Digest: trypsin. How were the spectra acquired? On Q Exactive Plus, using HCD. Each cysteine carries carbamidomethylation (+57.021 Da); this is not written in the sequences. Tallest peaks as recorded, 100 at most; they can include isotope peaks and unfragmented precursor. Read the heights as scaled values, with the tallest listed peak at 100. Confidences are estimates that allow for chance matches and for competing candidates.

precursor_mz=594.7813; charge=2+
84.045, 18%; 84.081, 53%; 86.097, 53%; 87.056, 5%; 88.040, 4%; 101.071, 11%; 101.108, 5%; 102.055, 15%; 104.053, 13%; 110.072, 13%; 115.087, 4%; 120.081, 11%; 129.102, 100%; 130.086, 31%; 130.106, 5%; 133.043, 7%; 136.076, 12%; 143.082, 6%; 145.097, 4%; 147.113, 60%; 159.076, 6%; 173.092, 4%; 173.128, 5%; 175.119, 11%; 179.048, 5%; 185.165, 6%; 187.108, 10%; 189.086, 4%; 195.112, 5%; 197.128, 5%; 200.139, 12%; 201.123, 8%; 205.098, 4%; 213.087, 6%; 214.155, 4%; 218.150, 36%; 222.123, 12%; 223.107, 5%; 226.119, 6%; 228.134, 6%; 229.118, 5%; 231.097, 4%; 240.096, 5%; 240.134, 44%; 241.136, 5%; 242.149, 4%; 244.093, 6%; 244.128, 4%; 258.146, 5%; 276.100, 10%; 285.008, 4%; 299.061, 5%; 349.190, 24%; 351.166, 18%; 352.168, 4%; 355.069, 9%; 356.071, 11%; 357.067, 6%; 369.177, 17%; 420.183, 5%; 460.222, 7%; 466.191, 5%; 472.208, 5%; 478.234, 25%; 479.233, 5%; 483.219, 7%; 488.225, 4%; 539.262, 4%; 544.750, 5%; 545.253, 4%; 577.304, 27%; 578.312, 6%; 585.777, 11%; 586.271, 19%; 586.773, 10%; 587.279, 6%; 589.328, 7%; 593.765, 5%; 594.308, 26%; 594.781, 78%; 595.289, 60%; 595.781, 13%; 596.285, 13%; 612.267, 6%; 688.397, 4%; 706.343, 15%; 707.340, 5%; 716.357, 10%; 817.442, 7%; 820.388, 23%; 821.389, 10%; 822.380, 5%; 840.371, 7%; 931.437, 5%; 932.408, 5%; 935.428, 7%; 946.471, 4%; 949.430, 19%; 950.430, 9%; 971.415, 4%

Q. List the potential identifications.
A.
1. (pyro)-QKENEVEMAK, probability 99%

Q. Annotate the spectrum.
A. 84.05 [a1]; 84.08 [imm K-NH3]; 87.06 [imm N]; 101.07 [imm Q]; 101.11 [imm K]; 102.06 [imm E]; 104.05 [imm M]; 129.10 [y1-H2O]; 130.09 [y1-NH3]; 130.11 [y1-H2O M+1]; 147.11 [y1]; 200.14 [y2-H2O]; 201.12 [y2-NH3]; 218.15 [y2]; 222.12 [b2-H2O]; 223.11 [b2-NH3]; 229.12 [int(EV)]; 240.13 [b2]; 241.14 [b2 M+1]; 244.09 [int(EN)]; 258.15 [int(KE)]; 349.19 [y3]; 351.17 [b3-H2O]; 352.17 [b3-H2O M+1]; 369.18 [b3]; 460.22 [y4-H2O]; 466.19 [b4-NH3]; 478.23 [y4]; 479.23 [y4 M+1]; 483.22 [b4]; 539.26 [y9++]; 577.30 [y5]; 578.31 [y5 M+1]; 585.78 [precursor-H2O++]; 586.27 [precursor-NH3++]; 586.77 [precursor-NH3++ M+1]; 587.28 [precursor-NH3++ M+2]; 594.78 [precursor++]; 595.29 [precursor++ M+1]; 612.27 [b5]; 706.34 [y6]; 707.34 [y6 M+1]; 820.39 [y7]; 821.39 [y7 M+1]; 840.37 [b7]; 932.41 [y8-NH3]; 949.43 [y8]; 950.43 [y8 M+1]; 971.42 [b8]